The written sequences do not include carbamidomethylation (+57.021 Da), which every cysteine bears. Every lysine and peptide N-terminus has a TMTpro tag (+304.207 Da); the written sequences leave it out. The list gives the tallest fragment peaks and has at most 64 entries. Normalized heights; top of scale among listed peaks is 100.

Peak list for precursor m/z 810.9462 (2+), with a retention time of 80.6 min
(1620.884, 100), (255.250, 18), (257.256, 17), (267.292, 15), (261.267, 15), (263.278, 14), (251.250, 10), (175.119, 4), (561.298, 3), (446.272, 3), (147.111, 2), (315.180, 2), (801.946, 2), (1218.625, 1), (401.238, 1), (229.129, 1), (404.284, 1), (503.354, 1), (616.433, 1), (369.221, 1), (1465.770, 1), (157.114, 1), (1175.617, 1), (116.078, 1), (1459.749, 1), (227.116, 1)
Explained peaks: y1 = 175.119, y4 = 446.272, y5 = 561.298, b1 = 404.284, b2 = 503.354, b3 = 616.433, b8 = 1175.617, y3-H2O = 315.180, p-H2O 2+ = 801.946, p = 1620.884
Ranked matches:
* VVIQSNDDIASR 0.90
Modified residues: only the fixed ones; Theoretical neutral mass: 1619.8803 Da; Backbone bonds with an ion: 6 of 11; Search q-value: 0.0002; Precursor neutral mass: 1619.878 Da; Residues whose order the peaks leave open: Q4-D7, I9-S11

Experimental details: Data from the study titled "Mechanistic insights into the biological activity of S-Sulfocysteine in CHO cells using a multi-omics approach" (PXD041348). The sample was sourced from Cricetulus griseus. Conditions of this sample: run type: fraction series; strain: CHO-K1 GS; material: cells; extract: tryptic peptides, high pH reversed-phase fraction; fraction: fraction 2. The digest was prepared with trypsin. MS/MS acquired on timsTOF Pro.